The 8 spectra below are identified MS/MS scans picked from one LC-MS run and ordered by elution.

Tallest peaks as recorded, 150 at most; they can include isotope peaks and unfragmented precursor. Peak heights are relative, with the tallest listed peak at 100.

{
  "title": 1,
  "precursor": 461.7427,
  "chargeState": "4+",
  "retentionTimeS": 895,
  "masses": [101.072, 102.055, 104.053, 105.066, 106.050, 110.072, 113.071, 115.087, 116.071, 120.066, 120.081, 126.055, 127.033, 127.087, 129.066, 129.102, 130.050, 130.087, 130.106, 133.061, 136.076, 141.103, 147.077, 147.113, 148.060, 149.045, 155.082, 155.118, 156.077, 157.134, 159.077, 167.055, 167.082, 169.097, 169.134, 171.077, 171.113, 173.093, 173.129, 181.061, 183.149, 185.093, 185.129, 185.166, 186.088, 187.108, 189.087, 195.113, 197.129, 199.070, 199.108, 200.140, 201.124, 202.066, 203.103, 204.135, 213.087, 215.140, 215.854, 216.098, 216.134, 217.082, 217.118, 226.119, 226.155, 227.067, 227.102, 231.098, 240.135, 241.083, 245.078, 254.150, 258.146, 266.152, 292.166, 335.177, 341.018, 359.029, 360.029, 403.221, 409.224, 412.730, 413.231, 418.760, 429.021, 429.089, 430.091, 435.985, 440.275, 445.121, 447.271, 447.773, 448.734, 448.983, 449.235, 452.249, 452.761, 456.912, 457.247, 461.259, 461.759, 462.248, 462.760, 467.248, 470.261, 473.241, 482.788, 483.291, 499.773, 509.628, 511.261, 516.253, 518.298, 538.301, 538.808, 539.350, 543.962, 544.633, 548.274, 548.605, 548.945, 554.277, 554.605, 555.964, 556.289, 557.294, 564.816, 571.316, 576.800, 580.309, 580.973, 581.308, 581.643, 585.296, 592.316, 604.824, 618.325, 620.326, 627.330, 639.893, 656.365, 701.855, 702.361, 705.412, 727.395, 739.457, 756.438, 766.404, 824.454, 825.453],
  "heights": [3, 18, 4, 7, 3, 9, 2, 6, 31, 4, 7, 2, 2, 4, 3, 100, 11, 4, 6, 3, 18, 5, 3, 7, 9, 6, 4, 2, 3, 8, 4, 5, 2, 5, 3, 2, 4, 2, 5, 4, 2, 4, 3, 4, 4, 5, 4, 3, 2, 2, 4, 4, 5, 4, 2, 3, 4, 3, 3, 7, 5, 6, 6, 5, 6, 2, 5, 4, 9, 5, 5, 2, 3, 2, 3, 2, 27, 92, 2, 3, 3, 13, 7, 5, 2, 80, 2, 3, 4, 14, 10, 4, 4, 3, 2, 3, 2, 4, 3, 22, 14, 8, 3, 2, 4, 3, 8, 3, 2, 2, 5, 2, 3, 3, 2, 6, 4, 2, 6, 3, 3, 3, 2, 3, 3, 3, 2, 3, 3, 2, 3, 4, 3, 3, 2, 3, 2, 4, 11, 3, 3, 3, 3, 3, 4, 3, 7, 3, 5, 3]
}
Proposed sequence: SKQEYDEAGPSIVHRK (0.90)
Bond coverage: 10 of 15
Interpreted peaks: 101.072 imm(Q); 102.055 imm(E); 110.072 imm(H); 129.102 y1-H2O; 130.087 y1-NH3; 130.106 y1-H2O isotope; 136.076 imm(Y); 147.113 y1; 199.108 b2-NH3; 216.134 b2; 418.760 y7++; 440.275 y3; 447.271 y8++; 447.773 y8++ isotope; 473.241 b4; 482.788 y9++; 483.291 y9++ isotope; 538.301 y10-H2O++; 538.808 y10-H2O++ isotope; 539.350 y4; 604.824 y11++; 739.457 y6

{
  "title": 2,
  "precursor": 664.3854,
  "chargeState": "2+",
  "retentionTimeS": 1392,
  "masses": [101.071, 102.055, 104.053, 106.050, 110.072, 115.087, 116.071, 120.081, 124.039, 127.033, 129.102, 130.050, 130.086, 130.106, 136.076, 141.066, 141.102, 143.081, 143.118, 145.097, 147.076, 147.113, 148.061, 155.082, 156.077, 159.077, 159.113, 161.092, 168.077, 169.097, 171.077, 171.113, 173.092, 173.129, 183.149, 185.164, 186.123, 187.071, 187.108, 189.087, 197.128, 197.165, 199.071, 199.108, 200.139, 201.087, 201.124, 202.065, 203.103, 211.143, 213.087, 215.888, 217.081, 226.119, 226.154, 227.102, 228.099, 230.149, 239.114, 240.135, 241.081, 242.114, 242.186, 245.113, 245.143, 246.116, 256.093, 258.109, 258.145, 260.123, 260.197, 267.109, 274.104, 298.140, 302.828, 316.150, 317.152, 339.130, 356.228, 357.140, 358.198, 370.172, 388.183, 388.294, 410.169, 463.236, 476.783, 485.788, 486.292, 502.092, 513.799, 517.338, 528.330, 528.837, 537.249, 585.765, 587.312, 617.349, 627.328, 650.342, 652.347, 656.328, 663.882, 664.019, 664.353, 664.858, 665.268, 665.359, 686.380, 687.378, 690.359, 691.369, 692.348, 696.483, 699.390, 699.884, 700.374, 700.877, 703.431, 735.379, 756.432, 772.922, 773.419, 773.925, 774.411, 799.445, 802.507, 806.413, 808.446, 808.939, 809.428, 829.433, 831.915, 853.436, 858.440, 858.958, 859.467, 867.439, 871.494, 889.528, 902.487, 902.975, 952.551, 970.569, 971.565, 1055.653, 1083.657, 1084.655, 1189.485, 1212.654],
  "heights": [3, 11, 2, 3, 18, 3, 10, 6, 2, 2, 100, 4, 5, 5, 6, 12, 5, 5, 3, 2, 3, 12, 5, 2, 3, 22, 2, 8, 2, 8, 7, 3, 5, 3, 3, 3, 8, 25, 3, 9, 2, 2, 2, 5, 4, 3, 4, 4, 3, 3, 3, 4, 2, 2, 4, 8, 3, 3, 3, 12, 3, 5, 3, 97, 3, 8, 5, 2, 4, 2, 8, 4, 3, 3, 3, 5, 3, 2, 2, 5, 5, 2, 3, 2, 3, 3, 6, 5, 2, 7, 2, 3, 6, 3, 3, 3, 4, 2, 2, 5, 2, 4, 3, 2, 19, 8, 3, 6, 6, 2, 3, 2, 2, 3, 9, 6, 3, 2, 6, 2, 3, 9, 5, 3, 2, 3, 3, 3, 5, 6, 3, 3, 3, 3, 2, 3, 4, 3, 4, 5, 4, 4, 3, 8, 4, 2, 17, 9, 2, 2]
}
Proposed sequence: STGAAKAVGKVIPE (0.99)
Bond coverage: 8 of 13
Interpreted peaks: 102.055 imm(E); 130.050 y1-H2O; 148.061 y1; 161.092 a2; 171.077 b2-H2O; 189.087 b2; 227.102 y2-H2O; 228.099 b3-H2O; 245.113 y2; 246.116 y2 isotope; 356.228 internal KAVG; 358.198 y3; 370.172 b5-H2O; 388.183 b5; 476.783 b11-H2O++; 485.788 b11++; 486.292 b11++ isotope; 587.312 b7; 686.380 b8; 687.378 b8 isotope; 871.494 b10; 952.551 b11-H2O; 970.569 b11; 971.565 b11 isotope; 1055.653 a12; 1083.657 b12; 1084.655 b12 isotope

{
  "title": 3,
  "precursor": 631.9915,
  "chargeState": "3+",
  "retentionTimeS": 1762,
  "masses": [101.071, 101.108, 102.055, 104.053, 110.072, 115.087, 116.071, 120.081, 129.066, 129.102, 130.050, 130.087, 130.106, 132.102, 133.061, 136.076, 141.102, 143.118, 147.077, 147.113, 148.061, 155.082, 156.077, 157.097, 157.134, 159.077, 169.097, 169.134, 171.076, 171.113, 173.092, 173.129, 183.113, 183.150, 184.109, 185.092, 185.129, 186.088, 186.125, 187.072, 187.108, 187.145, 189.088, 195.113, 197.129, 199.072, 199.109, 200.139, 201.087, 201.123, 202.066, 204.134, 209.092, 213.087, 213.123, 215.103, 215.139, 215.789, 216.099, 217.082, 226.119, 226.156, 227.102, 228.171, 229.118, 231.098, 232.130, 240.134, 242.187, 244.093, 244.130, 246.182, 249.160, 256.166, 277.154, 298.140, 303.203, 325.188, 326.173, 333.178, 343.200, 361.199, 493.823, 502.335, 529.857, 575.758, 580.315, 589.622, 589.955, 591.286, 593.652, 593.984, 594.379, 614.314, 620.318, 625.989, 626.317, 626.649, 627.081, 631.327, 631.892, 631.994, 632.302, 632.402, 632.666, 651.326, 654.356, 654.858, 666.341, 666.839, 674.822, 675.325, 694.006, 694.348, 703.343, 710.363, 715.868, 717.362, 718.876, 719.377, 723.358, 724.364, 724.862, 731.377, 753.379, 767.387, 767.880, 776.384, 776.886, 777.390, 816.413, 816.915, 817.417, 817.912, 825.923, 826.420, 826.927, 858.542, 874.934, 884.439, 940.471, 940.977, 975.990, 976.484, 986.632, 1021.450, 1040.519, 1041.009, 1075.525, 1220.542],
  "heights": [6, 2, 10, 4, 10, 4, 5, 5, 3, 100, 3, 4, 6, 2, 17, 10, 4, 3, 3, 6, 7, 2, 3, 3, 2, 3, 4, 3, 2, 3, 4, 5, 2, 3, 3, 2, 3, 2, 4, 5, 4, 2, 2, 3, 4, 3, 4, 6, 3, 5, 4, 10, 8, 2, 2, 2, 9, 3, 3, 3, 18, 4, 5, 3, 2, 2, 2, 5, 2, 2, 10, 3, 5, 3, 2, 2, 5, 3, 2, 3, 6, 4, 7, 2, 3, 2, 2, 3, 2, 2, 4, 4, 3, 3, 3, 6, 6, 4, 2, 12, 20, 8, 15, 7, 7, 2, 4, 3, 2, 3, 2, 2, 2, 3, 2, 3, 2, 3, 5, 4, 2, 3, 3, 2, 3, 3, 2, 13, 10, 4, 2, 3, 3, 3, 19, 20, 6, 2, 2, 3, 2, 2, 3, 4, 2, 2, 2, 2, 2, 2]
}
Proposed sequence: DKVDEERYDLEAKVGK (0.90)
Bond coverage: 10 of 15
Interpreted peaks: 101.108 imm(K); 102.055 imm(E); 129.102 y1-H2O; 130.087 y1-NH3; 130.106 y1-H2O isotope; 136.076 imm(Y); 147.113 y1; 186.125 y2-H2O; 187.108 y2-NH3; 204.134 y2; 226.119 b2-H2O; 227.102 b2-NH3; 244.130 b2; 303.203 y3; 325.188 b3-H2O; 326.173 b3-NH3; 343.200 b3; 502.335 y5; 575.758 b9++; 593.652 y15+++; 593.984 y15+++ isotope; 625.989 parent-H2O+++; 631.994 parent+++; 654.356 y11++; 654.858 y11++ isotope; 710.363 y12-NH3++; 718.876 y12++; 719.377 y12++ isotope; 767.387 y13-H2O++; 776.384 y13++; 776.886 y13++ isotope; 777.390 y13++ 2nd isotope; 816.915 y14-H2O++; 817.417 y14-H2O++ isotope; 817.912 y14-H2O++ 2nd isotope; 825.923 y14++; 826.420 y14++ isotope; 826.927 y14++ 2nd isotope

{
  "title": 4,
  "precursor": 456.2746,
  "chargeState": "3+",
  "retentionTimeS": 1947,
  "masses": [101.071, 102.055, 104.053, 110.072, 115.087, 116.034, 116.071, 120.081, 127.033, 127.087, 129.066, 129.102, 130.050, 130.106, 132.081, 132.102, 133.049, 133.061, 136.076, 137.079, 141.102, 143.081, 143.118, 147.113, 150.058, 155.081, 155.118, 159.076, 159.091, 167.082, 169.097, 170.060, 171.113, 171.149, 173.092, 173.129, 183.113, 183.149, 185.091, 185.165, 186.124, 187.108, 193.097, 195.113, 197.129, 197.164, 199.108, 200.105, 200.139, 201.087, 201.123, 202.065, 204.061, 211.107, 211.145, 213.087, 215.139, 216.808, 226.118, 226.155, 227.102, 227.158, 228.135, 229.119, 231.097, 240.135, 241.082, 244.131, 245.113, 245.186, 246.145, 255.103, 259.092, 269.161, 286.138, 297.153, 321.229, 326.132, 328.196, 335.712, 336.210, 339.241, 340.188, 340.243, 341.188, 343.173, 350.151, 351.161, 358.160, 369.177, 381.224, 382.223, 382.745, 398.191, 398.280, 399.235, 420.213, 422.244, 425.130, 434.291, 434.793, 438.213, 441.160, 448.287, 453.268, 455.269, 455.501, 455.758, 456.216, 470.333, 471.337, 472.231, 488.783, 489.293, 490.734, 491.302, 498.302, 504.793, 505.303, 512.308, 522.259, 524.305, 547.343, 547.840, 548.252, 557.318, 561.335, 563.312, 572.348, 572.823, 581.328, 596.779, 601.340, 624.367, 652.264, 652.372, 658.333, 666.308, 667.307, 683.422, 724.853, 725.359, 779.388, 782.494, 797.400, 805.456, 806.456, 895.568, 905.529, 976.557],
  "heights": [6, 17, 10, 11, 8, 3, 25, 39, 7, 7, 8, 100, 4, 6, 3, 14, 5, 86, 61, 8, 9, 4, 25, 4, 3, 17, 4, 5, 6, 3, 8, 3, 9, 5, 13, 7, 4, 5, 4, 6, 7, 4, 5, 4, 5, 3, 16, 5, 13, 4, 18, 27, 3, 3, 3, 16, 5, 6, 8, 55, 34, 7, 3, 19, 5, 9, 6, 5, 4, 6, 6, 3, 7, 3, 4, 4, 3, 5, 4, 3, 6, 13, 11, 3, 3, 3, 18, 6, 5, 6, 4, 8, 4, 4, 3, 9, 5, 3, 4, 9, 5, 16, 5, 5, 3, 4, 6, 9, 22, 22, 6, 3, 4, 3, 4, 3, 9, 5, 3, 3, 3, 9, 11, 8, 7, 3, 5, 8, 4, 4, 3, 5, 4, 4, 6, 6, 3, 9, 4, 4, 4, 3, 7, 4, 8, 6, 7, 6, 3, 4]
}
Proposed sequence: GAAKAVGKVIPELN (0.99)
Bond coverage: 10 of 13
Interpreted peaks: 101.071 a2; 102.055 imm(E); 116.034 y1-NH3; 129.066 b2; 133.061 y1; 200.105 b3; 228.135 y2-H2O; 229.119 y2-NH3; 246.145 y2; 269.161 b7-H2O++; 328.196 b4; 358.160 y3-NH3; 381.224 b5-H2O; 382.745 b9-H2O++; 399.235 b5; 448.287 b10++; 472.231 y4; 498.302 b6; 561.335 b12++; 683.422 b8; 782.494 b9; 895.568 b10

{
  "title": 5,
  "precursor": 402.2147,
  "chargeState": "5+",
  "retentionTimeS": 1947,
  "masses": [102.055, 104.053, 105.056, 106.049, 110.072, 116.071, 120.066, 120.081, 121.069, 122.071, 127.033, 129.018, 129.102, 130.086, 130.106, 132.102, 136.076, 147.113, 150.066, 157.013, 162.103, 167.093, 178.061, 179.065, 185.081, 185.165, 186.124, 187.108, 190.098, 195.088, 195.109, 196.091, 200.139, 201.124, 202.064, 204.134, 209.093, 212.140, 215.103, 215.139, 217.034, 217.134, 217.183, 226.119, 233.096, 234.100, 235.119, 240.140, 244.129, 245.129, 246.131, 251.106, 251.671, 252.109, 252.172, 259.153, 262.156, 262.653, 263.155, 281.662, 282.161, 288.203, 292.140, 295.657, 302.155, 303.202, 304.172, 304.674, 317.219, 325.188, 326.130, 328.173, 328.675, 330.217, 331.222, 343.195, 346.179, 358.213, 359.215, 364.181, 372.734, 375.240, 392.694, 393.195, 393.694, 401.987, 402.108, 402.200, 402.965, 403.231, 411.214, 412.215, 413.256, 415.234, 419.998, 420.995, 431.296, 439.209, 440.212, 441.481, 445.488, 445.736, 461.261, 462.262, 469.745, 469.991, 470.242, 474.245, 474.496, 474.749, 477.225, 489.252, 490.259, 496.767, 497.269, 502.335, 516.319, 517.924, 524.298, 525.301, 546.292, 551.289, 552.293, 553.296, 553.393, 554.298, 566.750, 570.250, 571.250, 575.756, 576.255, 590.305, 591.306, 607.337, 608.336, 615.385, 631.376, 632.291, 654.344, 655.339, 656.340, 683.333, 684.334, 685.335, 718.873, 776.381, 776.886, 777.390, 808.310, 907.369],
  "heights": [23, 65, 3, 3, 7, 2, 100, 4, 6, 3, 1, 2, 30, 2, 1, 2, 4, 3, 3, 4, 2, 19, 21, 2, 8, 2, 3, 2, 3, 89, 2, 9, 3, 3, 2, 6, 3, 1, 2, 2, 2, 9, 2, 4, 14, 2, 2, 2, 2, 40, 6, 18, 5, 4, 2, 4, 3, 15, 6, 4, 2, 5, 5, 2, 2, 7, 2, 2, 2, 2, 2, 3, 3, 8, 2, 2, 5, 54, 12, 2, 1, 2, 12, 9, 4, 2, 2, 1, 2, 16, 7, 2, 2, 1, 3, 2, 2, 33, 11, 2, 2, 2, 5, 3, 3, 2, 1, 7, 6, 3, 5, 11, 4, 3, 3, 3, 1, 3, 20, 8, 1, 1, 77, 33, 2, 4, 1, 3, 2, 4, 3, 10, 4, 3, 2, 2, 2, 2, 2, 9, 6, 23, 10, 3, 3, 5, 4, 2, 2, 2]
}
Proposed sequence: IDKVDEERYDLEAKVGK (0.90)
Bond coverage: 10 of 16
Interpreted peaks: 102.055 imm(E); 129.102 y1-H2O; 130.086 y1-NH3; 130.106 y1-H2O isotope; 136.076 imm(Y); 147.113 y1; 186.124 y2-H2O; 187.108 y2-NH3; 201.124 a2; 204.134 y2; 251.671 y5++; 252.172 y5++ isotope; 303.202 y3; 372.734 y7++; 431.296 y4; 502.335 y5; 517.924 y13+++; 631.376 y6; 632.291 b10++; 654.344 y11++; 718.873 y12++; 776.381 y13++; 776.886 y13++ isotope; 777.390 y13++ 2nd isotope

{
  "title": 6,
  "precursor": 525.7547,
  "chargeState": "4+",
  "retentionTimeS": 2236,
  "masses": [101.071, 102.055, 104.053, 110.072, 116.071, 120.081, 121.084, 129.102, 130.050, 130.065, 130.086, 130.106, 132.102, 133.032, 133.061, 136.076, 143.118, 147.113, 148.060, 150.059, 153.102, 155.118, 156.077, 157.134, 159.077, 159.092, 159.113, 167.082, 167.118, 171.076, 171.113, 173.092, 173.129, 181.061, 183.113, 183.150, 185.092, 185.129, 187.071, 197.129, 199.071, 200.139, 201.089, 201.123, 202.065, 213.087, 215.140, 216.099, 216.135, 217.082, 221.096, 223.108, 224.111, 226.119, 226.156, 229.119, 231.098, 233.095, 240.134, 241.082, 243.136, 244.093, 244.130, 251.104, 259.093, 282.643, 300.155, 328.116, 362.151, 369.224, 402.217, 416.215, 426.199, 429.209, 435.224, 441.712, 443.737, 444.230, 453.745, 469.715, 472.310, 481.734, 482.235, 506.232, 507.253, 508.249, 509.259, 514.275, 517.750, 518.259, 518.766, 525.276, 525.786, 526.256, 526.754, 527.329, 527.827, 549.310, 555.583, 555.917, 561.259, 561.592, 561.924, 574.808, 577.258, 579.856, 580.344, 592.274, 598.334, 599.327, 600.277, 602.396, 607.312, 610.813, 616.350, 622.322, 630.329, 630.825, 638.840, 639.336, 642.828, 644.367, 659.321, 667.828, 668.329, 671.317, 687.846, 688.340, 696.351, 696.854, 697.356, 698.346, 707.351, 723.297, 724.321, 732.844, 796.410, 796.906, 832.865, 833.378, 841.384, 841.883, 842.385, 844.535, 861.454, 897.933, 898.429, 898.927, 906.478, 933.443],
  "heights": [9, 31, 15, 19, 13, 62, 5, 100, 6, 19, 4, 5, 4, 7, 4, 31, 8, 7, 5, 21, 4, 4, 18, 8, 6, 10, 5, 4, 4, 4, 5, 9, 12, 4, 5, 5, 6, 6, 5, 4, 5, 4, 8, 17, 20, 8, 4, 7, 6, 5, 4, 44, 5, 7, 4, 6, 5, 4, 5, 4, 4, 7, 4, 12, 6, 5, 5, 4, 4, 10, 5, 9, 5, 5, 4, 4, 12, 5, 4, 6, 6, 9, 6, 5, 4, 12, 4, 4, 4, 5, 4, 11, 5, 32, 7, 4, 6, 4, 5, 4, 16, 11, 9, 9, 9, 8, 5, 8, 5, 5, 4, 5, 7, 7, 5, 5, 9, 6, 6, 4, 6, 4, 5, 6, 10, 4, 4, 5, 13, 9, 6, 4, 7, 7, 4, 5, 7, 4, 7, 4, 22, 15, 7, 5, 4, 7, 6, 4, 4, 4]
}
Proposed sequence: SYEESLDQLETMKRENK (0.90)
Bond coverage: 7 of 16
Interpreted peaks: 101.071 imm(Q); 102.055 imm(E); 104.053 imm(M); 129.102 y1-H2O; 130.086 y1-NH3; 136.076 imm(Y); 147.113 y1; 223.108 a2; 224.111 a2 isotope; 233.095 b2-H2O; 244.130 y2-NH3; 251.104 b2; 453.745 y7++; 509.259 y8-H2O++; 574.808 y9++; 630.329 y10-NH3++; 630.825 y10-NH3++ isotope; 638.840 y10++; 639.336 y10++ isotope; 696.351 y11++; 696.854 y11++ isotope; 697.356 y11++ 2nd isotope; 796.410 y13++; 796.906 y13++ isotope; 906.478 y7

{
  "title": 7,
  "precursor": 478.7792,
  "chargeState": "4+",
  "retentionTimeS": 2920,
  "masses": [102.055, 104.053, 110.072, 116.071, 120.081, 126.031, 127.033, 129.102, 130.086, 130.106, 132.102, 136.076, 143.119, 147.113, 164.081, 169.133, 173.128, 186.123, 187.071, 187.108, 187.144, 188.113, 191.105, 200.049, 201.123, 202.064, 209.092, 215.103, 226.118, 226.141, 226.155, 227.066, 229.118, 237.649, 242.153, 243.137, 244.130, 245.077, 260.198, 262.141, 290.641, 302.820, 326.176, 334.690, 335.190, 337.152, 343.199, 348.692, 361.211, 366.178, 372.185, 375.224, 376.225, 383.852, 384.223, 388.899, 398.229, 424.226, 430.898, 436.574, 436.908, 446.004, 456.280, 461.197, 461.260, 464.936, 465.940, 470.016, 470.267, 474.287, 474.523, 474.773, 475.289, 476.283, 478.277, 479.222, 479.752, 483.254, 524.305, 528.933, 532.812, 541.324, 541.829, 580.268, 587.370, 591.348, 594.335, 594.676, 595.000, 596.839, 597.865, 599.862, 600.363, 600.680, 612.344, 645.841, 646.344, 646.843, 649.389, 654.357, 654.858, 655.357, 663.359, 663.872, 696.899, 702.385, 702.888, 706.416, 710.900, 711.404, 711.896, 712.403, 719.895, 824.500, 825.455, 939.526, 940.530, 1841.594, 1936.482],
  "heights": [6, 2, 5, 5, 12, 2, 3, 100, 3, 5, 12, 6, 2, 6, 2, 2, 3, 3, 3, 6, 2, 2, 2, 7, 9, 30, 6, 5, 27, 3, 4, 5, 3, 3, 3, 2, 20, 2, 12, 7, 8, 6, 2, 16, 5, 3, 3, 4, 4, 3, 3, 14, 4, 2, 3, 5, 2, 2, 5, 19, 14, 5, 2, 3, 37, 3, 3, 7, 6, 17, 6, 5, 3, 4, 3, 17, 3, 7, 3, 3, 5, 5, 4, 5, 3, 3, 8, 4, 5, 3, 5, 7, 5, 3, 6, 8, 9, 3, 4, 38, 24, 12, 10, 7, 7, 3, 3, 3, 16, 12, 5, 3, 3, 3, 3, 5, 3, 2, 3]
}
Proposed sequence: EDKKNVVRLQDLVDKL (0.99)
Bond coverage: 9 of 15
Interpreted peaks: 102.055 a1; 132.102 y1; 227.066 b2-H2O; 237.649 y4++; 245.077 b2; 260.198 y2; 343.199 internal VDK; 348.692 b6-H2O++; 375.224 y3; 376.225 y3 isotope; 398.229 b7-H2O++; 456.280 y4-H2O; 474.287 y4; 474.523 parent-NH3++++; 474.773 parent-NH3++++ isotope; 475.289 y4 isotope; 483.254 b4-H2O; 532.812 b9-H2O++; 541.324 y9-H2O++; 541.829 y9-H2O++ isotope; 587.370 y5; 591.348 y10-NH3++; 594.335 b15+++; 596.839 b10-H2O++; 599.862 y10++; 600.363 y10++ isotope; 649.389 y11++; 654.357 b11-H2O++; 654.858 b11-H2O++ isotope; 655.357 b11-H2O++ 2nd isotope; 663.359 b11++; 706.416 y12++; 710.900 b12-H2O++; 711.404 b12-H2O++ isotope; 719.895 b12++

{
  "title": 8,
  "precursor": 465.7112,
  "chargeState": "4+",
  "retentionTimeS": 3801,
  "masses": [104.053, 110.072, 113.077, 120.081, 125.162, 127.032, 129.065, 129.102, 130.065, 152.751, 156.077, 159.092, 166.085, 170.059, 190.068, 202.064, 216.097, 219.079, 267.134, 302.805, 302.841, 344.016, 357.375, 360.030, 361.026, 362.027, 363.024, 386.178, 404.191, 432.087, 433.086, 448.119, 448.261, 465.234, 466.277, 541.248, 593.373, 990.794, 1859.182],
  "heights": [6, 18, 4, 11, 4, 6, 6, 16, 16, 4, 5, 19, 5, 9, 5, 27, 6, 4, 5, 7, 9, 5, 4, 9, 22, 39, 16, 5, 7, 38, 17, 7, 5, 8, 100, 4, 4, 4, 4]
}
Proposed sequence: TNWDDMEKIWHHTF (0.90)
Bond coverage: 5 of 13
Interpreted peaks: 104.053 imm(M); 110.072 imm(H); 120.081 imm(F); 159.092 imm(W); 166.085 y1; 216.097 b2; 267.134 y2; 386.178 y3-H2O; 404.191 y3; 541.248 y4

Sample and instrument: The sample derives from Siniperca chuatsi. Conditions of this sample: material: fermented fish (Chouguiyu); treatment: spontaneous fermentation; time: 8 days fermentation; extract: peptide extract (0.01 M HCl, ethanol deproteinised). Digestion enzyme: none used. Spectra were recorded on Q Exactive HF using HCD fragmentation.